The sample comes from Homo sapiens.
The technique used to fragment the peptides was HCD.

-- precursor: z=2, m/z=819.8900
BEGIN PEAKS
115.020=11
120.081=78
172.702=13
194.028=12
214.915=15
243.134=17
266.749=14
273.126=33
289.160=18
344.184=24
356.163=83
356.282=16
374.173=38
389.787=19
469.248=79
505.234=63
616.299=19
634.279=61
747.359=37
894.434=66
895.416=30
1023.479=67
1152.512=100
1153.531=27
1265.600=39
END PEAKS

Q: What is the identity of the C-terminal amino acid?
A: R, that is, arginine.

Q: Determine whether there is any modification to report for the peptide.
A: Yes. On the peptide: acetylation on the N-terminus.

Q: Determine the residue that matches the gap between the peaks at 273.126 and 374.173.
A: Measured gap 101.047 versus residue mass 101.048: a match to threonine (T).

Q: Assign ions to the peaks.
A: 289.160 y2, 505.234 y4, 634.279 y5, 747.359 y6, 894.434 y7, 1023.479 y8, 1152.512 y9, 1265.600 y10, 273.126 b2, 374.173 b3, 616.299 b5, 356.163 b3-H2O, 469.248 b4-H2O, 243.134 internal-LE, 120.081 imm. F

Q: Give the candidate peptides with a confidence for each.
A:
1. [Acetyl]-MVTLEEFLEESNR (99%)

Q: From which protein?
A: Protein Daple (CCDC88C, Q9P219), residues 1669 to 1681.

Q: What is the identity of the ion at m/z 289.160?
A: What appears at m/z 289.160 is y2, namely the last 2 residues (NR), charge 1+.

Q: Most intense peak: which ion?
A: m/z 1152.512, ion y9, the last 9 residues (EEFLEESNR), charge 1+.

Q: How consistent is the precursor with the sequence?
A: Computed m/z 819.8876, giving +2.9 ppm error.